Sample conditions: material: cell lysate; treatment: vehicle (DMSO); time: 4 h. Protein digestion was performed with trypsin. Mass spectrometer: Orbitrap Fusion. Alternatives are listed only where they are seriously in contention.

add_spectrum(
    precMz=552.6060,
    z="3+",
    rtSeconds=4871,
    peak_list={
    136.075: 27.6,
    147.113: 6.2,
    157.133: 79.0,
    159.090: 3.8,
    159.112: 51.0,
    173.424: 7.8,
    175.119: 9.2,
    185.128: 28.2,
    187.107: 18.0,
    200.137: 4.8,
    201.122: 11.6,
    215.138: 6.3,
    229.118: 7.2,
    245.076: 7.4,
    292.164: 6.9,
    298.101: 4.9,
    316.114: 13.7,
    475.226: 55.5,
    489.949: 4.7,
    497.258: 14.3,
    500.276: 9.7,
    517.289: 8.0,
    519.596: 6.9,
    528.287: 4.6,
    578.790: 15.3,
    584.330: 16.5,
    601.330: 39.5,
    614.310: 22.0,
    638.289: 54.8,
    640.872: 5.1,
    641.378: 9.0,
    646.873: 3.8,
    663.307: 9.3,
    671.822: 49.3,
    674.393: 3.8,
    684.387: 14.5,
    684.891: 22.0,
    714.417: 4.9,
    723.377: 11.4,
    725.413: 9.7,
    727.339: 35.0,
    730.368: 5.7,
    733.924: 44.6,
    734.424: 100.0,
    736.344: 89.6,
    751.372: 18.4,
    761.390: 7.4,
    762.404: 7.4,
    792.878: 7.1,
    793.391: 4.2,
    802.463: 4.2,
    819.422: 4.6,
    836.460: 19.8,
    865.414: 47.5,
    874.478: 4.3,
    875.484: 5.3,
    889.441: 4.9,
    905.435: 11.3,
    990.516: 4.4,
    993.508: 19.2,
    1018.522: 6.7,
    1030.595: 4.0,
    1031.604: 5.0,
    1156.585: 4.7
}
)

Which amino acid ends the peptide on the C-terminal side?
Arginine, i.e. R.

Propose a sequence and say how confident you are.
ALEDAYKNLYGNER (prob. 0.99)

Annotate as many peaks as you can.
175.12 is y1, 475.23 is y4, 638.29 is y5, 751.37 is y6, 865.41 is y7, 993.51 is y8, 497.26 is y8 2+, 578.79 is y9 2+, 614.31 is y10 2+, 671.82 is y11 2+, 736.34 is y12 2+, 792.88 is y13 2+, 185.13 is b2, 905.44 is b8, 1018.52 is b9, 727.34 is y12-H2O 2+, 157.13 is a2, 245.08 is internal ED, 292.16 is internal YK, 298.10 is internal EDA-H2O, 316.11 is internal EDA, 136.08 is Imm-Y

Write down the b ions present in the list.
b2, b8 and b9.

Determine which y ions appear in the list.
y1, y4, y5, y6, y7, y8, y9, y10, y11, y12 and y13.

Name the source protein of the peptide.
YgeY family selenium metabolism-linked hydrolase (WMQ36_13990, A0ABV1D6P6, Enterocloster hominis), residues 350 to 363.

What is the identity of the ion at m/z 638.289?
m/z 638.289 is y5: the last 5 residues (YGNER), charge 1+.